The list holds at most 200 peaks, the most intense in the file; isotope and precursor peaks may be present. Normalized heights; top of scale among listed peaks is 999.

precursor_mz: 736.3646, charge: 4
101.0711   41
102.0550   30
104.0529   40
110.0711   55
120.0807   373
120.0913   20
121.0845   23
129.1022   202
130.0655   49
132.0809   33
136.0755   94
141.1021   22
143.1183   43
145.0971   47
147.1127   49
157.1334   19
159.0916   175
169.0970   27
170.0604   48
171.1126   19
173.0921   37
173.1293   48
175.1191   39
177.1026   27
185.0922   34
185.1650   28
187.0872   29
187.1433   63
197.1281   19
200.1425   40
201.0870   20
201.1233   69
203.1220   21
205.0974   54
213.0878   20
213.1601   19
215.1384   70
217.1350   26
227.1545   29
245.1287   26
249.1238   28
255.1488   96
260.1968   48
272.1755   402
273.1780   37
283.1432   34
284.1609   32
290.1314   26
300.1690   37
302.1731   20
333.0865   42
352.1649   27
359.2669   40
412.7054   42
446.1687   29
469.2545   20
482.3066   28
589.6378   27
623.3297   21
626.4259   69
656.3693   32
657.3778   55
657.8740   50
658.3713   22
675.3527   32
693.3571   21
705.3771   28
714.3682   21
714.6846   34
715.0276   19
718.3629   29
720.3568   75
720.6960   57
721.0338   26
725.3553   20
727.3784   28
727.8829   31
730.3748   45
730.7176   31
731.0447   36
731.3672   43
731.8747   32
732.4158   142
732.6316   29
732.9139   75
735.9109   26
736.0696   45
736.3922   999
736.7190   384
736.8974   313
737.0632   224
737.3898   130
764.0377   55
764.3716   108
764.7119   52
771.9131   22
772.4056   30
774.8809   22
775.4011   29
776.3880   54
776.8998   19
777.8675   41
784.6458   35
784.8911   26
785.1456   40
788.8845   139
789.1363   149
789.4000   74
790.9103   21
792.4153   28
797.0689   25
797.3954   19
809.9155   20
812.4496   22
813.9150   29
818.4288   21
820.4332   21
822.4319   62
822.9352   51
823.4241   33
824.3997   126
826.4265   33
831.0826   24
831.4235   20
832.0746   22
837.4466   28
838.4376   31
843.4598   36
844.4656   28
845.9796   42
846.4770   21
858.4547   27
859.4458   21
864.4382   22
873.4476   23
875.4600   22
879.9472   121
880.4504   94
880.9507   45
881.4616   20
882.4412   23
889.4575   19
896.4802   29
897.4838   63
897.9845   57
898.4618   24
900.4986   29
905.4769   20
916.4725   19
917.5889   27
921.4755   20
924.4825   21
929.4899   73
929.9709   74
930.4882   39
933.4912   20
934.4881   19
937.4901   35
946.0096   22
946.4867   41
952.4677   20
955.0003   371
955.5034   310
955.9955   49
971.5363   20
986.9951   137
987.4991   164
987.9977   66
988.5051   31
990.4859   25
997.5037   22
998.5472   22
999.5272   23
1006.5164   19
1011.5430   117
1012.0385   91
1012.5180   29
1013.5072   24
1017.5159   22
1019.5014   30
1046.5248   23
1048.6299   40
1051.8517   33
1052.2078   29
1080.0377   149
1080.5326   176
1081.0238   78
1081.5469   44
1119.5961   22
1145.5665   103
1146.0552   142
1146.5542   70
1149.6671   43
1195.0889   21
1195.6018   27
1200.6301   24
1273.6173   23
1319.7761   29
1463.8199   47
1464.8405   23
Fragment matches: immonium M 104.0529; immonium F 120.0807; immonium F isotope 121.0845; immonium W 159.0916; y1 175.1191; a2 177.1026; b2-H2O 187.0872; b2 205.0974; TTV-H2O internal 284.1609; y3-NH3 300.1690; TTV internal 302.1731; b3 352.1649; y12++ 657.3778; y12++ isotope 657.8740; y12++ 2nd isotope 658.3713; y19+++ 720.3568; y19+++ isotope 720.6960; y19+++ 2nd isotope 721.0338; y20+++ 764.0377; y20+++ isotope 764.3716; y20+++ 2nd isotope 764.7119; y14++ 771.9131; y21+++ 797.0689; y15-NH3++ 813.9150; y15++ 822.4319; y15++ isotope 822.9352; y9 843.4598; y9 isotope 844.4656; y23+++ 864.4382; y16++ 879.9472; y16++ isotope 880.4504; y16++ 2nd isotope 880.9507; y17++ 929.4899; y18++ 986.9951; y18++ isotope 987.4991; y18++ 2nd isotope 987.9977; y18++ 3rd isotope 988.5051; y19++ 1080.0377; y19++ isotope 1080.5326; y20++ 1145.5665; y21++ 1195.0889
Proposed peptides:
1. FGFTTVMWDVDTNDWRKPGSSVVAAR 90%
Elemental formula: C132H196N36O39S | Protein match: Polysaccharide deacetylase (Amuc_1500, B2UL49) | Location: 203-228 | Taxon: Akkermansia muciniphila | Measured neutral mass: 2941.429 Da | Residues whose order the peaks leave open: F1-G2, N13-D14, W15-K17, P18-A25

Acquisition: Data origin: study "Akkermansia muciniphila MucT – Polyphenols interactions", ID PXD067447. Sample from Akkermansia muciniphila ATCC BAA-835. Recorded for this sample: strain: MucT (ATCC BAA-835); material: cells; medium: basal medium; treatment: vehicle control; time: 21 h. Proteins were subjected to digestion with trypsin. The instrument was Orbitrap Exploris 480, and the fragmentation method was HCD.